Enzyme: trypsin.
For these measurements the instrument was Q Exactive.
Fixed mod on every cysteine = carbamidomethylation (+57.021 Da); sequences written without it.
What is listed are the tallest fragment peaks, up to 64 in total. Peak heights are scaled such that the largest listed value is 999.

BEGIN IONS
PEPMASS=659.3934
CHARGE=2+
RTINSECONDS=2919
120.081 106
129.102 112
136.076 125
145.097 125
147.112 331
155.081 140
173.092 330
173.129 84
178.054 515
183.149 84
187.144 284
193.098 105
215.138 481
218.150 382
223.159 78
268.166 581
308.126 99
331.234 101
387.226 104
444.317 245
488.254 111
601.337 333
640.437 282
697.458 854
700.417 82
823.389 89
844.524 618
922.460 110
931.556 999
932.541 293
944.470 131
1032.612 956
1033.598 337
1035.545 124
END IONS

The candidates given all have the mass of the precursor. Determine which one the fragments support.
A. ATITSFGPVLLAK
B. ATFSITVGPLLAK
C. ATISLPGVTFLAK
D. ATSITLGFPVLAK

A (ATITSFGPVLLAK).

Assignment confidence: almost certain
Peak identities:
120.081 → immonium F
129.102 → y1-H2O
145.097 → a2
147.112 → y1
155.081 → b2-H2O
173.092 → b2
187.144 → int. TI-CO
215.138 → int. TI
218.150 → y2
268.166 → b3-H2O
331.234 → y3
387.226 → b4
444.317 → y4
640.437 → y6
697.458 → y7
844.524 → y8
931.556 → y9
1032.612 → y10